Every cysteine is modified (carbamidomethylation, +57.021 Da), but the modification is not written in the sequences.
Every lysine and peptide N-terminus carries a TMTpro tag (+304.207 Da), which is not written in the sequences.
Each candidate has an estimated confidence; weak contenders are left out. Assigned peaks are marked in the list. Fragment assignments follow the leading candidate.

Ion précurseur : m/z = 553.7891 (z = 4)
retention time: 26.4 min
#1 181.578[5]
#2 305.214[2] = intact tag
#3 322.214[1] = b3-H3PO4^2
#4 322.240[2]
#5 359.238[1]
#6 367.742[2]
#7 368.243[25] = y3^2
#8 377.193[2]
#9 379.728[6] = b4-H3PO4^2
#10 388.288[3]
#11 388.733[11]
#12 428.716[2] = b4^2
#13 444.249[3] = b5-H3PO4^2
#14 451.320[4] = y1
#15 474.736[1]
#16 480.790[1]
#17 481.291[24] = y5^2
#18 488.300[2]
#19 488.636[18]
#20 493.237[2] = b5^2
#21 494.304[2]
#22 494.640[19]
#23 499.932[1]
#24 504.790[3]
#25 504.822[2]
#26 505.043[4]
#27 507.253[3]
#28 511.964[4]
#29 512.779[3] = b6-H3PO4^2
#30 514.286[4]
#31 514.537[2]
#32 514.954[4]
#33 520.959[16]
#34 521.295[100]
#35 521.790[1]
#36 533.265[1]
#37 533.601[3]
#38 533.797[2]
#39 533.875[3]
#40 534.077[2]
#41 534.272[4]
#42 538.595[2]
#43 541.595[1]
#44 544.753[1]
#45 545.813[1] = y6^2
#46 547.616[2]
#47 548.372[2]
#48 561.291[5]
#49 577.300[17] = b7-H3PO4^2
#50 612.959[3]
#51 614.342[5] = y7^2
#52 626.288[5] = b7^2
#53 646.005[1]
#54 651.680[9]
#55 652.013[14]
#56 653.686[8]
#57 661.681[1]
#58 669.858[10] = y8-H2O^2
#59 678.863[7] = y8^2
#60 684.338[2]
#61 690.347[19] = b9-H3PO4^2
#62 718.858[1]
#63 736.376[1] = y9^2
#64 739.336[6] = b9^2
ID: RLS(ph)DEHEPEQRK - almost certain
Molecular formula: C78[13C]14H153N24[15N]4O32P | Theoretical neutral mass: 2211.1294 Da | Matched intensity: 34% | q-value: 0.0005 | From protein: Lariat debranching enzyme (Dbr1, Q923B1) | Protein positions: 518-529 | Observed mass: 2211.127 Da | Order not shown by the fragments: R1-S3, P8-E9, Q10-R11

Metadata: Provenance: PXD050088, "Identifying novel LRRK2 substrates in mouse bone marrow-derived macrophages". organism=Mus musculus. Experimental condition: material: bone marrow-derived macrophages. Digested with trypsin. Setup: Orbitrap Eclipse, CID.